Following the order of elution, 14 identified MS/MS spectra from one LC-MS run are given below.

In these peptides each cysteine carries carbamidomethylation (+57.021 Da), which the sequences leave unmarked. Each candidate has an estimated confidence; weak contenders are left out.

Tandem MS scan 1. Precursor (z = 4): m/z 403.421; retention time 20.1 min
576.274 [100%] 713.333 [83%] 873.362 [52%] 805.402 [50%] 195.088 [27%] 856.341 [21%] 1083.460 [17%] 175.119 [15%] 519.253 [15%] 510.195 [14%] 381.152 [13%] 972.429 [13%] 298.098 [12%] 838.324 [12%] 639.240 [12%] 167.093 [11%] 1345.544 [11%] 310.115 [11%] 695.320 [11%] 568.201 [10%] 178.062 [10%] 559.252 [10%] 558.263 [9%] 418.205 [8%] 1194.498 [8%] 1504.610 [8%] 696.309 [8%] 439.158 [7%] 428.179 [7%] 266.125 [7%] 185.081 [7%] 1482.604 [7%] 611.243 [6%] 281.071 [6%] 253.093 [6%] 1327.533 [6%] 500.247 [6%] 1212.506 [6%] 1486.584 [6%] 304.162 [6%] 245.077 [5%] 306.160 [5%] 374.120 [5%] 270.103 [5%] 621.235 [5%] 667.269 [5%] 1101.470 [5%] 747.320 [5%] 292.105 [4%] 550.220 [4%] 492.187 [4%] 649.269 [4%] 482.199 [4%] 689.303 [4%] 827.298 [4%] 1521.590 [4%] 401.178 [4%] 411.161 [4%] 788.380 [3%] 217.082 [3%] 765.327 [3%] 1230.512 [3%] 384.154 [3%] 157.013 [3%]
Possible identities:
1. AGHDEEVCHGTNER, very strong, 99%
PTMs: only the fixed ones
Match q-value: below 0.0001
Peaks accounted for:
175.119,y1+
304.162,y2+
418.205,y3+
519.253,y4+
576.274,y5+
713.333,y6+
873.362,y7+
972.429,y8+
1101.470,y9+
1230.512,y10+
1345.544,y11+
1482.604,y12+
266.125,b3+
381.152,b4+
510.195,b5+
639.240,b6+
401.178,y3-NH3+
558.263,y5-H2O+
559.252,y5-NH3+
695.320,y6-H2O+
696.309,y6-NH3+
856.341,y7-NH3+
428.179,y7-H2O++
1083.460,y9-H2O+
1212.506,y10-H2O+
1327.533,y11-H2O+
492.187,b5-H2O+
482.199,a5+
611.243,a6+
167.093,int GH-CO
195.088,int GH
217.082,int DE-CO
245.077,int DE
253.093,int HD
270.103,int CH-CO
298.098,int CH
310.115,int GHD
374.120,int DEE
439.158,int GHDE

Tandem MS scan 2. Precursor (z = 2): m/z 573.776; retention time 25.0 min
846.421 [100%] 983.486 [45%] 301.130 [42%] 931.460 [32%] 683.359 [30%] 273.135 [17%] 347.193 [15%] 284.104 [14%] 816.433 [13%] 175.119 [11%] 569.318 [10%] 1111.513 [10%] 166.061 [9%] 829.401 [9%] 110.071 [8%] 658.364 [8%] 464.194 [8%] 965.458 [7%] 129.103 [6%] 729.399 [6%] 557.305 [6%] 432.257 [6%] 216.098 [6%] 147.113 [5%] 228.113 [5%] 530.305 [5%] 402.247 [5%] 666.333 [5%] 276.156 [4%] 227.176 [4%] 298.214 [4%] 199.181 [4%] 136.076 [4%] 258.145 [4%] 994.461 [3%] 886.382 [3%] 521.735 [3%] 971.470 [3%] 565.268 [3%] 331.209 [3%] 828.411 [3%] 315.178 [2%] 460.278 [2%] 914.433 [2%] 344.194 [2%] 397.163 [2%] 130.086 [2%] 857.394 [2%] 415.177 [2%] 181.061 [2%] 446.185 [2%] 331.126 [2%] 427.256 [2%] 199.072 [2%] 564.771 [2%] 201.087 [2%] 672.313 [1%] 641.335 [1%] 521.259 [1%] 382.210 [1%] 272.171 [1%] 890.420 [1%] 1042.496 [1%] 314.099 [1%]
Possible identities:
1. YHYNHTGVR, very strong, 99%
PTMs: none
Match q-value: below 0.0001
Peaks accounted for:
175.119,y1+
331.209,y3+
432.257,y4+
569.318,y5+
683.359,y6+
846.421,y7+
983.486,y8+
301.130,b2+
464.194,b3+
276.156,y5-H2O++
666.333,y6-NH3+
828.411,y7-H2O+
829.401,y7-NH3+
446.185,b3-H2O+
273.135,a2+
564.771,precursor-H2O++
565.268,precursor-NH3++
258.145,int TGV
110.071,H immonium
136.076,Y immonium

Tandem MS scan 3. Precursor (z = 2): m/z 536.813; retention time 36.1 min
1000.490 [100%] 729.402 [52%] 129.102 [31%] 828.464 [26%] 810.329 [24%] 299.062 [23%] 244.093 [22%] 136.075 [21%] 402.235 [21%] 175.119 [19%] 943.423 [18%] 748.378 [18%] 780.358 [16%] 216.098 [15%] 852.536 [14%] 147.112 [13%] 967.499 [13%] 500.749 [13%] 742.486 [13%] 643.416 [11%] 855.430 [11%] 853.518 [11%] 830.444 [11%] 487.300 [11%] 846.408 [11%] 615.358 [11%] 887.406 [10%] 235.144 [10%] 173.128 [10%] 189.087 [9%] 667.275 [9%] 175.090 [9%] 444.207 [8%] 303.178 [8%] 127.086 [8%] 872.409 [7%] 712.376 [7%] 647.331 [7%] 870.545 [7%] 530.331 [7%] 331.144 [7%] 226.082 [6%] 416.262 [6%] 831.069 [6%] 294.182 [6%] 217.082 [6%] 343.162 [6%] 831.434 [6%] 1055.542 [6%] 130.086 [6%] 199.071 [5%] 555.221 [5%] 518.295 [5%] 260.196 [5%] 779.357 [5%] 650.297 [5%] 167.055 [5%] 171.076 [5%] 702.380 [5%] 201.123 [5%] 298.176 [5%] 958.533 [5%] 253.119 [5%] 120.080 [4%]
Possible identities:
1. AMQVLKPTGK, strong, 90%
PTMs: none
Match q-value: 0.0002
Peaks accounted for:
147.112,y1+
402.235,y4+
530.331,y5+
643.416,y6+
742.486,y7+
870.545,y8+
331.144,b3+
129.102,y1-H2O+
130.086,y1-NH3+
852.536,y8-H2O+
853.518,y8-NH3+
175.090,a2+

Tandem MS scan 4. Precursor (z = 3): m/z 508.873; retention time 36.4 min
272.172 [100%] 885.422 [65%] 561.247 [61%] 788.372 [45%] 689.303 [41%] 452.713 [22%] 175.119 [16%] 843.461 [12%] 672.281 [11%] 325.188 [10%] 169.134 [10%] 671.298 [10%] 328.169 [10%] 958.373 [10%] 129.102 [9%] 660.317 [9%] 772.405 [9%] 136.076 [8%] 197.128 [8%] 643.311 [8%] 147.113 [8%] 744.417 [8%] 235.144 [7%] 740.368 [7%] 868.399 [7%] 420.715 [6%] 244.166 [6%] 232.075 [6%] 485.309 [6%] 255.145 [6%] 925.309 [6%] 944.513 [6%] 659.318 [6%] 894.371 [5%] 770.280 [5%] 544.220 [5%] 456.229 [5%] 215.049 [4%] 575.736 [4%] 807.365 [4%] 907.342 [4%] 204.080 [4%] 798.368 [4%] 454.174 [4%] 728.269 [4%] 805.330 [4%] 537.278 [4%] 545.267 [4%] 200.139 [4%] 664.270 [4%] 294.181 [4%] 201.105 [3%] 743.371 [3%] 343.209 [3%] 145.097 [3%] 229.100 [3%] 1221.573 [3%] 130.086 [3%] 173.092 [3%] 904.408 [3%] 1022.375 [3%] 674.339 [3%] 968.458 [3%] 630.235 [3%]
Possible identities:
1. ACFM(ox)HM(ox)DVNDPR, strong, 90%
PTMs: oxidation on M4 and oxidation on M6
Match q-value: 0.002
Peaks accounted for:
175.119,y1+
272.172,y2+
232.075,b2+
925.309,b7+
255.145,y2-NH3+
798.368,y7-CH4SO+
204.080,a2+
Probable co-eluting peptide: MPVQPCER, charge 2, m/z 508.74; its peaks: b2+ 229.100, b3+ 328.169, b4+ 456.229, y4+ 561.247, y5+ 689.303, y6+ 788.372, y7+ 885.422

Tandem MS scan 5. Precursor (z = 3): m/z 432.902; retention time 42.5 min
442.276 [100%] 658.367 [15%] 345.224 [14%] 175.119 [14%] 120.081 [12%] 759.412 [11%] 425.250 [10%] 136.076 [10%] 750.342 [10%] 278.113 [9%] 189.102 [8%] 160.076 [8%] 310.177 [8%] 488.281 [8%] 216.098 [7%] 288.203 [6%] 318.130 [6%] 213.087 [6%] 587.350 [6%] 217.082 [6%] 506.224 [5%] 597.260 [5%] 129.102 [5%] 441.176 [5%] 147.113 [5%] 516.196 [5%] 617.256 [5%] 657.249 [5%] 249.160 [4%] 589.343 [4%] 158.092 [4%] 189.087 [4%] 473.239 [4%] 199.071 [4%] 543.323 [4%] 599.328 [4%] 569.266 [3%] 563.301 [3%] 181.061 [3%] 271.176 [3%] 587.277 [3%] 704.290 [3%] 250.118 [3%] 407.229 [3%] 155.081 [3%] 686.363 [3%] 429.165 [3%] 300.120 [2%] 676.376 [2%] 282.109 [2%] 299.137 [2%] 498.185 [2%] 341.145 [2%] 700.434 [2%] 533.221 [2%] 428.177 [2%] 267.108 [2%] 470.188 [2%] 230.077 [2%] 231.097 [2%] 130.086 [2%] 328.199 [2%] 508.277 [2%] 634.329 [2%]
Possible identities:
1. SDKEHLVAELR, strong, 90%
PTMs: none
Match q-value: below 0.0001
Peaks accounted for:
175.119,y1+
288.203,y2+
488.281,y4+
587.350,y5+
700.434,y6+
597.260,b5+
299.137,b5++
158.092,y1-NH3+
271.176,y2-NH3+
569.266,a5+

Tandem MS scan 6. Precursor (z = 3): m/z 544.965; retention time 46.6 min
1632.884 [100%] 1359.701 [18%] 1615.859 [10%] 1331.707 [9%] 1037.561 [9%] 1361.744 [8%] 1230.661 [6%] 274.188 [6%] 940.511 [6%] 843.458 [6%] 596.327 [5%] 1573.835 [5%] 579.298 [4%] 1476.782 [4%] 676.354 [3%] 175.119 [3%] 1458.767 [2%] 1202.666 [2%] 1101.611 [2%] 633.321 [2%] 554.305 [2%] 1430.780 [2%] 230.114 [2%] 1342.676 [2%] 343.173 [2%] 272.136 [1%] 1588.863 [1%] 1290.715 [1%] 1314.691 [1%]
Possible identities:
1. RDAPRPPPITEEVR, very strong, 99%
PTMs: none
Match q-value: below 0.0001
Peaks accounted for:
175.119,y1+
274.188,y2+
633.321,y5+
843.458,y7+
940.511,y8+
1037.561,y9+
1290.715,y11+
1361.744,y12+
1476.782,y13+
272.136,b2+
343.173,b3+
596.327,b5+
1101.611,b10+
1230.661,b11+
1359.701,b12+
1458.767,b13+
579.298,b5-NH3+
676.354,b6-NH3+
1342.676,b12-NH3+
1202.666,a11+
1331.707,a12+
1430.780,a13+
1632.884,precursor+

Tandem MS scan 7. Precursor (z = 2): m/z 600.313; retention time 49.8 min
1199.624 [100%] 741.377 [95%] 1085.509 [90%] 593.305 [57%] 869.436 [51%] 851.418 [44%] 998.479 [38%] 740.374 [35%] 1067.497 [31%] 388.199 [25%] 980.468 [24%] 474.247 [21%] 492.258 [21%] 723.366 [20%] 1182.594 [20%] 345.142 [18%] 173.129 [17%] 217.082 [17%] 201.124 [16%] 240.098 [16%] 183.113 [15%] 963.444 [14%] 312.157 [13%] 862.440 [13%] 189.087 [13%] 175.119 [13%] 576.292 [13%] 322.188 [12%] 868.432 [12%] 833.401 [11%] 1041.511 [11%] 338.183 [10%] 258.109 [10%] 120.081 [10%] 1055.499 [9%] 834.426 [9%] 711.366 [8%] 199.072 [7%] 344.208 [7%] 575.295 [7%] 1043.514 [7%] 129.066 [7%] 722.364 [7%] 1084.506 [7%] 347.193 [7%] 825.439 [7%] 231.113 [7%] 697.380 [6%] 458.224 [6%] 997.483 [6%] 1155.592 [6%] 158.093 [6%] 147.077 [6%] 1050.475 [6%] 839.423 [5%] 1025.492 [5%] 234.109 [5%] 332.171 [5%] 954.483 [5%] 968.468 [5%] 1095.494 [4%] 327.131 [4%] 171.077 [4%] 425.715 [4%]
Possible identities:
1. RFTLTNEYR, strong, 90%
PTMs: none
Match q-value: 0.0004
Peaks accounted for:
175.119,y1+
338.183,y2+
1043.514,y8+
862.440,b7+
1025.492,b8+
158.093,y1-NH3+
388.199,b3-NH3+
120.081,F immonium

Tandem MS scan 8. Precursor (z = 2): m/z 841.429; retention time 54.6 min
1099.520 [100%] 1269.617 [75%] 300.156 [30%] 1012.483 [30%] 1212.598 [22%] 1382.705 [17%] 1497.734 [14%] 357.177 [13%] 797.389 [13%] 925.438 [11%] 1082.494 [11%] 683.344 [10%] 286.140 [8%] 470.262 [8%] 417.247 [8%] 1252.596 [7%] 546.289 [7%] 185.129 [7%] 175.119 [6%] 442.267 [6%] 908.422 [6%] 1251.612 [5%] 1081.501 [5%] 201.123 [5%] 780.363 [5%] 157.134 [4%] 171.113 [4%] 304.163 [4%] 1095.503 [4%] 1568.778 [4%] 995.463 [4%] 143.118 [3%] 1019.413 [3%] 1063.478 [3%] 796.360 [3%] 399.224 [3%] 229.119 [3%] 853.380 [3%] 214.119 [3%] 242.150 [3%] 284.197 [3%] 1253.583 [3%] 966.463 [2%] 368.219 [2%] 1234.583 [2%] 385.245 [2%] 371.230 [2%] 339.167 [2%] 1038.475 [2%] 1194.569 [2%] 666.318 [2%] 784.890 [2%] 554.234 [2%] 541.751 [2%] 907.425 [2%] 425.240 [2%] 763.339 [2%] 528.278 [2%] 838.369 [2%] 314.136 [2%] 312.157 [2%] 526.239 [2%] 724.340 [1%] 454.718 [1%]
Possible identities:
1. IADLGISSQNHEIER, very strong, 99%
PTMs: none
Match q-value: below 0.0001
Peaks accounted for:
175.119,y1+
304.163,y2+
417.247,y3+
546.289,y4+
683.344,y5+
797.389,y6+
1012.483,y8+
1099.520,y9+
1212.598,y10+
1269.617,y11+
1382.705,y12+
1497.734,y13+
1568.778,y14+
784.890,y14++
185.129,b2+
300.156,b3+
470.262,b5+
528.278,y4-H2O+
666.318,y5-NH3+
780.363,y6-NH3+
908.422,y7-NH3+
454.718,y7-NH3++
995.463,y8-NH3+
1081.501,y9-H2O+
1082.494,y9-NH3+
541.751,y9-NH3++
1251.612,y11-H2O+
1252.596,y11-NH3+
157.134,a2+
442.267,a5+
143.118,int LG-CO
171.113,int LG
201.123,int IS
229.119,int DL
284.197,int LGI
286.140,int DLG
357.177,int ADLG
371.230,int LGIS
399.224,int DLGI

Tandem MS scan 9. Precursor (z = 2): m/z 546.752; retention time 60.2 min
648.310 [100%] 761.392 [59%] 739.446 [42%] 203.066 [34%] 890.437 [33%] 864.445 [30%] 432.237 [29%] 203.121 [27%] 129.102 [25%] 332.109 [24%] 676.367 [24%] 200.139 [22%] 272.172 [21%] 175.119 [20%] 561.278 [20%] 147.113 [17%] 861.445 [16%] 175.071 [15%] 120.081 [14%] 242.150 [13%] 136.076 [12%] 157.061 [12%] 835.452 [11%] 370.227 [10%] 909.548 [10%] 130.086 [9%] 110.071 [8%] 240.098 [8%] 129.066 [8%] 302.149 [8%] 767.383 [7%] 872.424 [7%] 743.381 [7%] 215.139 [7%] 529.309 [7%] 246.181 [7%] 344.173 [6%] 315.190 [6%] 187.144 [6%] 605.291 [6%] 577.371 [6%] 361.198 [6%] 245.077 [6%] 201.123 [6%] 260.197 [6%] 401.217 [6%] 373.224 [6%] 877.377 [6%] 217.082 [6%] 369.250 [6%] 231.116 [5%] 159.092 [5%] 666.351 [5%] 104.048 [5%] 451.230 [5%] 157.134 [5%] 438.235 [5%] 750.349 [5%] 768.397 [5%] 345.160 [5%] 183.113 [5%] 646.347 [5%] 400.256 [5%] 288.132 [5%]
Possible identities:
1. SDELSEAWR, very strong, 99%
PTMs: none
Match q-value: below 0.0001
Peaks accounted for:
175.119,y1+
361.198,y2+
432.237,y3+
561.278,y4+
648.310,y5+
761.392,y6+
890.437,y7+
203.066,b2+
332.109,b3+
344.173,y2-NH3+
743.381,y6-H2O+
872.424,y7-H2O+
175.071,a2+
183.113,int LS-H2O
201.123,int LS
217.082,int SE
245.077,int DE
159.092,W immonium

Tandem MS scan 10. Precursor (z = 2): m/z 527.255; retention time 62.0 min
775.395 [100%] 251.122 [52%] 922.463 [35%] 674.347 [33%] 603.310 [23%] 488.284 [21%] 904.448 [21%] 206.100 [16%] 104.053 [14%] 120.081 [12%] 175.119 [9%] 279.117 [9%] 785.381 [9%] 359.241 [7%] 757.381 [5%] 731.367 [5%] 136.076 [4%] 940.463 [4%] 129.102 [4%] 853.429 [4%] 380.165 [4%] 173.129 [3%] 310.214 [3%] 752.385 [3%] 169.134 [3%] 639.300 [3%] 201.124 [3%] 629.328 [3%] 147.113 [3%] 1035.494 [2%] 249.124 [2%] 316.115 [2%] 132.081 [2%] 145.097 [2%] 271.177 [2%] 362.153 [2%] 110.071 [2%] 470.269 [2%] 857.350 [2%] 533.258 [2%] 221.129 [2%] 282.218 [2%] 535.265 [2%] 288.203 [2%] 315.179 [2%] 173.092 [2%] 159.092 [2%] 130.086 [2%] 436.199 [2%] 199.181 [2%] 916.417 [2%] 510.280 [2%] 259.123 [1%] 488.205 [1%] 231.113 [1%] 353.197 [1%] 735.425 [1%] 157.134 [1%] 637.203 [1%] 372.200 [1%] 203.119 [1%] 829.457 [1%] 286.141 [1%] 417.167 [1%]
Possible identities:
1. MFTADEALR, very strong, 99%
PTMs: none
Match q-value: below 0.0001
Peaks accounted for:
175.119,y1+
288.203,y2+
359.241,y3+
488.284,y4+
603.310,y5+
674.347,y6+
775.395,y7+
922.463,y8+
279.117,b2+
380.165,b3+
271.177,y2-NH3+
470.269,y4-H2O+
757.381,y7-H2O+
904.448,y8-H2O+
362.153,b3-H2O+
251.122,a2+
145.097,int TA-CO
173.092,int TA
221.129,int FT-CO
231.113,int FT-H2O
249.124,int FT
316.115,int ADE
104.053,M immonium
120.081,F immonium

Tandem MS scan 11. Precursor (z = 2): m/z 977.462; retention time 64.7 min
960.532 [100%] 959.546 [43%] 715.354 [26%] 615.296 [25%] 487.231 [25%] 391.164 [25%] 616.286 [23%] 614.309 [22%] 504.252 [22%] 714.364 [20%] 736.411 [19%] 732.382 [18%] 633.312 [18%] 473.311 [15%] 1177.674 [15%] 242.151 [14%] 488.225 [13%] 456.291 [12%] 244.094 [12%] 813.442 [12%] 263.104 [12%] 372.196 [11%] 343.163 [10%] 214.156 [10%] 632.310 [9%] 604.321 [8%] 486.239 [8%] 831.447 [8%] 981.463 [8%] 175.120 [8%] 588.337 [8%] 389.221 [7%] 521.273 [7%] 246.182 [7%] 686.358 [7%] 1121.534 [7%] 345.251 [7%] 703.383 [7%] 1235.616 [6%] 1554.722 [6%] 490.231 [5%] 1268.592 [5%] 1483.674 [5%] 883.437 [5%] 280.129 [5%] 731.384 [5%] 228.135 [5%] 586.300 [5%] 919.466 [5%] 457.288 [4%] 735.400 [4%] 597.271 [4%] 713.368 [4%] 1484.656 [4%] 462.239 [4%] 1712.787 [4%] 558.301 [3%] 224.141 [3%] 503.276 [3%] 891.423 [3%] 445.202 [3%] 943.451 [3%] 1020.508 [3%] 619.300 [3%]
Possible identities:
1. IQSAASQFTETVNTEGDR, strong, 90%
PTMs: none
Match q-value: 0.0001
Peaks accounted for:
175.120,y1+
891.423,y8+
1121.534,y10+
1268.592,y11+
1483.674,y13+
1554.722,y14+
1712.787,y16+
242.151,b2+
558.301,b6+
686.358,b7+
224.141,b2-H2O+
214.156,a2+

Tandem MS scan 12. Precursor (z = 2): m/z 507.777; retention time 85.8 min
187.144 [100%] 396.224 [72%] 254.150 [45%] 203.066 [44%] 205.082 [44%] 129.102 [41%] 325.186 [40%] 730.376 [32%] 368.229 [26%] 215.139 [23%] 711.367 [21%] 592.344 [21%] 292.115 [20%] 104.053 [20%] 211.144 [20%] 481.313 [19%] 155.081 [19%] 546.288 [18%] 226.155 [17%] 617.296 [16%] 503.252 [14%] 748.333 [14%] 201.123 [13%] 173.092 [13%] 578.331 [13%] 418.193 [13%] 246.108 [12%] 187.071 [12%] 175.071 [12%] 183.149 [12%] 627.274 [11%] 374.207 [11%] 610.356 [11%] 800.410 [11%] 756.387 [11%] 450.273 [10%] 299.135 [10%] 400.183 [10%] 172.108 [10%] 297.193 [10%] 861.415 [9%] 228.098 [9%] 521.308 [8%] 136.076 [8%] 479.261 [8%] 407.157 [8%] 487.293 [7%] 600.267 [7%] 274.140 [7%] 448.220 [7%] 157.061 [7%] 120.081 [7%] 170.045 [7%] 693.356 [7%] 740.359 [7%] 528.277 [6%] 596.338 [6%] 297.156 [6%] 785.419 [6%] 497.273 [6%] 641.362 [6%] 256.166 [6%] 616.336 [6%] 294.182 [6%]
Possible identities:
1. TLPGVAALSDA, strong, 90%
PTMs: none
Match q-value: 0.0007
Peaks accounted for:
205.082,y2+
292.115,y3+
800.410,y9+
215.139,b2+
610.356,b7+
187.071,y2-H2O+
294.182,b3-H2O+
450.273,b5-H2O+
521.308,b6-H2O+
592.344,b7-H2O+
187.144,a2+
254.150,int PGV
256.166,int AAL
325.186,int PGVA
396.224,int PGVAA

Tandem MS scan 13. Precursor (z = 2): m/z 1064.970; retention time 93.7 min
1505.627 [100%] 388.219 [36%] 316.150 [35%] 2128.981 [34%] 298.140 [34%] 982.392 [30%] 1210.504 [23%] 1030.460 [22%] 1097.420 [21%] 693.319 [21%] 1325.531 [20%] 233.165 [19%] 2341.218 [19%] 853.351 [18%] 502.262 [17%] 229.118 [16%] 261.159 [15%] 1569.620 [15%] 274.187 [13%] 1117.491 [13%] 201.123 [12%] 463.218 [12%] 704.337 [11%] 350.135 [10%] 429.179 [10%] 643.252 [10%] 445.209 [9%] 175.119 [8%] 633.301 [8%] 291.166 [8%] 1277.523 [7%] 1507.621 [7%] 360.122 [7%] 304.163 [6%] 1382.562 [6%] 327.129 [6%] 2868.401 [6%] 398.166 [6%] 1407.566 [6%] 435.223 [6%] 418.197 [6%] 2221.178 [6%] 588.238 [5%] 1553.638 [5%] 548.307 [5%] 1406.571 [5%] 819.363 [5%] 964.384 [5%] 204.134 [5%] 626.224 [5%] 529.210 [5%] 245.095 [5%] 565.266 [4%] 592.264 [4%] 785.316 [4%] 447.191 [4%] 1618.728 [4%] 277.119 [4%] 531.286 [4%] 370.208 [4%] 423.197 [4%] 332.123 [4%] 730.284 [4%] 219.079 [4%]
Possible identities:
1. LFSDIFECSPNDAMNPSGK, very strong, 99%
PTMs: only the fixed ones
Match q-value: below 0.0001
Peaks accounted for:
204.134,y2+
291.166,y3+
388.219,y4+
502.262,y5+
633.301,y6+
704.337,y7+
819.363,y8+
1030.460,y10+
1117.491,y11+
1277.523,y12+
1406.571,y13+
1553.638,y14+
261.159,b2+
463.218,b4+
370.208,y4-H2O+
445.209,b4-H2O+
233.165,a2+
435.223,a4+
327.129,int PND
332.123,int FSD-H2O
350.135,int FSD
398.166,int PNDA
529.210,int PNDAM
643.252,int PNDAMN
1407.566,y13+ iso1
Probable co-eluting peptide: DLSMLPM(ox)DLDECPYEER, charge 2, m/z 1064.95; its peaks: y1+ 175.119, b2+ 229.118, y2+ 304.163, b3+ 316.150, b4+ 447.191, y5+ 693.319, y6+ 853.351, y7+ 982.392, y8+ 1097.420, y9+ 1210.504, y10+ 1325.531, y12+ 1569.620

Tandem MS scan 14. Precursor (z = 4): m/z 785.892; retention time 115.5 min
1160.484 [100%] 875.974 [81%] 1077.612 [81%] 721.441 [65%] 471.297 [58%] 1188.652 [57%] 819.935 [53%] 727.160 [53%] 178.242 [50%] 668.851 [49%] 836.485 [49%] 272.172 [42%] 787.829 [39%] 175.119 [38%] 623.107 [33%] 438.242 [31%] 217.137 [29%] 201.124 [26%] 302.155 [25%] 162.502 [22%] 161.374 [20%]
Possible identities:
1. GSGEGKPTAMEDMVIGMIMQQIDHLAKPR, strong, 90%
PTMs: none
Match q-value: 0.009
Peaks accounted for:
175.119,y1+
272.172,y2+
471.297,y4+
721.441,y6+
836.485,y7+
1077.612,y9+
668.851,y11++
875.974,y15++
1160.484,b12+
1188.652,y10-NH3+
302.155,int IGM

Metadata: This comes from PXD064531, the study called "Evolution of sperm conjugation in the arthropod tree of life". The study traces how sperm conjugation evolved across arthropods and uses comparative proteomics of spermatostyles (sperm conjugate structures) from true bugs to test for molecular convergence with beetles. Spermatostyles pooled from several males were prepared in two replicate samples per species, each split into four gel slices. Sample conditions: organism: Cuerna striata; material: spermatostyles (pooled from several males); extract: SDS-PAGE gel slice, in-gel tryptic digest; fraction: gel slice 3. Digestion: trypsin. Mass spectrometer used: Orbitrap Fusion Lumos.